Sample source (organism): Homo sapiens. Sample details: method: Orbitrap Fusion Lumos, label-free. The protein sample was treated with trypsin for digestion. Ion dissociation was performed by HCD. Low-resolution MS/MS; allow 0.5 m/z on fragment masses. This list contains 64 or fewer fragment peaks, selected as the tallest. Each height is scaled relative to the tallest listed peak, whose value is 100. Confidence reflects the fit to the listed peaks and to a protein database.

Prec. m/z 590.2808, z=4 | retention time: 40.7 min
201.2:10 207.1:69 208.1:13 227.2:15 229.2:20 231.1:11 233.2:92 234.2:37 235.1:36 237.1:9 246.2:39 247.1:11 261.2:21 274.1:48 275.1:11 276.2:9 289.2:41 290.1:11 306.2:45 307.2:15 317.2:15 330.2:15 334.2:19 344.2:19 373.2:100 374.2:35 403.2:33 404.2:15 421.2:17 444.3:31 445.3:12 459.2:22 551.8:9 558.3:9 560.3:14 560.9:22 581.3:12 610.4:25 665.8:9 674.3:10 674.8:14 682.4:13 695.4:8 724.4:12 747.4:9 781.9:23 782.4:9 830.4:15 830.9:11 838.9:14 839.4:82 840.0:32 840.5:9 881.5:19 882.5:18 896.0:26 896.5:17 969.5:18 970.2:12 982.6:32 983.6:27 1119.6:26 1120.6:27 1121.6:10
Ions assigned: 276.2 = y2 +EK | 373.2 = y3 +P | 444.3 = y4 +A | 581.3 = y5 +H | 682.4 = y6 +T | 1120.6 = y10 | 560.9 = y10^2+ | 610.4 = y11^2+ +V | 674.8 = y12^2+ +E | 724.4 = y13^2+ +V | 781.9 = y14^2+ +D | 896.0 = y16^2+ +ID | 969.5 = y17^2+ +F | 421.2 = b3 +FSW | 838.9 = b14^2+ | 403.2 = b3-H2O | 207.1 = a2 | 374.2 = y3 13C | 445.3 = y4 13C | 1121.6 = y10 13C
Best match: FSWFIDDVEVHTAQ(deam)THAPEK (strong, 90%)
Mods: deamidation on Q14
Molecular formula: C108H152N26O34
Theoretical neutral mass: 2357.0964 Da
Precursor mass error: -1.0 ppm
Intensity explained: 35%
Bonds covered: 12 of 19
Neutral mass: 2357.094 Da